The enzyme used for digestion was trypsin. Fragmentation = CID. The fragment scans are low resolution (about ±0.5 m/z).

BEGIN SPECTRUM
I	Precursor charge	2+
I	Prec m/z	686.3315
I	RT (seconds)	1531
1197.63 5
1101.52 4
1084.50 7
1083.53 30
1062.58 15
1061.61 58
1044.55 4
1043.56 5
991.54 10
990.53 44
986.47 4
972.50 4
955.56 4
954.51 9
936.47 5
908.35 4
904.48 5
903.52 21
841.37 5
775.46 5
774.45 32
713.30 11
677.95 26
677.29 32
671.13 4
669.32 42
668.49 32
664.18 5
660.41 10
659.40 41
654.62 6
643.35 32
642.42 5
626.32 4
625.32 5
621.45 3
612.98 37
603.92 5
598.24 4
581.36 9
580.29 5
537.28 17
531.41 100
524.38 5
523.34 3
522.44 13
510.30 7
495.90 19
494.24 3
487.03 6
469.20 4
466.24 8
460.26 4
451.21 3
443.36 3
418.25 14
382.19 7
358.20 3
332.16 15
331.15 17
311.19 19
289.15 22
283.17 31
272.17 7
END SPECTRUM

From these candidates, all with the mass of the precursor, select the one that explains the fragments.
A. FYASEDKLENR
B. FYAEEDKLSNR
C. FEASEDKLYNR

FYASEDKLENR, choice A.

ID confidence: very high
Interpreted peaks: 289.15 [y2+] | 418.25 [y3+] | 531.41 [y4+] | 659.40 [y5+] | 774.45 [y6+] | 903.52 [y7+] | 990.53 [y8+] | 495.90 [y8++] | 1061.61 [y9+] | 612.98 [y10++] | 311.19 [b2+] | 382.19 [b3+] | 469.20 [b4+] | 598.24 [b5+] | 713.30 [b6+] | 841.37 [b7+] | 954.51 [b8+] | 1083.53 [b9+] | 1197.63 [b10+] | 272.17 [y2-NH3+] | 642.42 [y5-NH3+] | 972.50 [y8-H2O+] | 1043.56 [y9-H2O+] | 522.44 [y9-H2O++] | 451.21 [b4-H2O+] | 580.29 [b5-H2O+] | 936.47 [b8-H2O+] | 283.17 [a2+] | 677.29 [p-H2O++] | 660.41 [y5+ 13C] | 775.46 [y6+ 13C] | 904.48 [y7+ 13C] | 955.56 [b8+ 13C] | 991.54 [y8+ 13C] | 1062.58 [y9+ 13C] | 1084.50 [b9+ 13C]